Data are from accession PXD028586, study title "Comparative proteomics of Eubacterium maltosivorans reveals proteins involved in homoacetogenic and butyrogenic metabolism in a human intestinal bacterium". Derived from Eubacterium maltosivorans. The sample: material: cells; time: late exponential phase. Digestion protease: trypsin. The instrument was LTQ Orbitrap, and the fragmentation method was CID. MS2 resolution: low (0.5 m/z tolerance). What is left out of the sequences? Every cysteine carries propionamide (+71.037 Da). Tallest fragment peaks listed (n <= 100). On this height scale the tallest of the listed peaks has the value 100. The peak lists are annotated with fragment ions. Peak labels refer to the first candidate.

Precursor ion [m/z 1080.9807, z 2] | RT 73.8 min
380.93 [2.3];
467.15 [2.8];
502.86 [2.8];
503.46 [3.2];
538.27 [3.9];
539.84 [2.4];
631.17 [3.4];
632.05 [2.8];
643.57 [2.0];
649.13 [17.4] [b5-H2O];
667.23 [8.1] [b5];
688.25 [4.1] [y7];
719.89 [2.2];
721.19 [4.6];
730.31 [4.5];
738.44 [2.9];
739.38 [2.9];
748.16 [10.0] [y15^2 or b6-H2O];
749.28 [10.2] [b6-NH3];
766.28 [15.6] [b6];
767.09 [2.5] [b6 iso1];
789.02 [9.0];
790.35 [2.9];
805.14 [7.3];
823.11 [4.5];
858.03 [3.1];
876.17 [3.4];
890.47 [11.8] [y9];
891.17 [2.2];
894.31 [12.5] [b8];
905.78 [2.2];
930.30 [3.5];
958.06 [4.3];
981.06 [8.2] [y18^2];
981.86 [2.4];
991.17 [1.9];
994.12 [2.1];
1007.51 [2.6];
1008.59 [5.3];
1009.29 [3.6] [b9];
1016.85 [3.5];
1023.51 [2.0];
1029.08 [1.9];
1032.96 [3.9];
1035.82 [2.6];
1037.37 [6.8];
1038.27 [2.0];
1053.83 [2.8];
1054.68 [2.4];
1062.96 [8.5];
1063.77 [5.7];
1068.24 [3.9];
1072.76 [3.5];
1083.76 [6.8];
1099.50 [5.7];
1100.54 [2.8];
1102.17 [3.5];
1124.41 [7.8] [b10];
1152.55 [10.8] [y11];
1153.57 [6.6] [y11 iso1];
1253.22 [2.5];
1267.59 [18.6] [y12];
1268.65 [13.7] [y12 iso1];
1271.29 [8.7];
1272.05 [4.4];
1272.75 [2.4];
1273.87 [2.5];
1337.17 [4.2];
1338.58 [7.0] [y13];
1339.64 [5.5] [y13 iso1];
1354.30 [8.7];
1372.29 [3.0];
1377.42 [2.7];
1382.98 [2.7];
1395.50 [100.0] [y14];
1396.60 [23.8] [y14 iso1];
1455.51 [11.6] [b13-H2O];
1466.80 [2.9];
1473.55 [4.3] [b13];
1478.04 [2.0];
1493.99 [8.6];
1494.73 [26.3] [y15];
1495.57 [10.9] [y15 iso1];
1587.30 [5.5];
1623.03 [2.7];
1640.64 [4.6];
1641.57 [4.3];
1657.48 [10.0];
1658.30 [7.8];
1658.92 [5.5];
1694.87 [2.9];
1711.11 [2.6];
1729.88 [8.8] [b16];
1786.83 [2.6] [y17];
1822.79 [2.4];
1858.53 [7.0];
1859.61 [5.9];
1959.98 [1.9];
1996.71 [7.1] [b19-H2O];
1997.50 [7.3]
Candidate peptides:
1. EACEYVGADDFTTNAAEGVK, 99%
Modified residues: only the fixed ones
Molecular formula: C91H137N23O36S
Calculated mass: 2159.9317 Da
Precursor error: +7.0 ppm
Intensity explained: 56%
Bonds covered: 11 of 19
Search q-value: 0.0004
Neutral mass: 2159.947 Da